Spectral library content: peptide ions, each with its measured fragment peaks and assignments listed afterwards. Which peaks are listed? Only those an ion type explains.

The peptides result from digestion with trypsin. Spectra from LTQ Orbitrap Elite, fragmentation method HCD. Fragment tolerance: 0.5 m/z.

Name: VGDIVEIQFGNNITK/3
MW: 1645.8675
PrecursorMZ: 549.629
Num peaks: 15
147.10 35 y1
248.11 20 y2
272.15 23 b3
295.09 46 y5²⁺
357.19 25 a4
385.20 30 b4
484.27 21 b5
589.42 17 y5
595.29 17 b6-H2O
613.45 65 b6
646.38 66 y6
647.39 29 y6+i
793.47 100 y7
794.45 42 y7+i
921.56 22 y8
Confidence: almost certain, 99%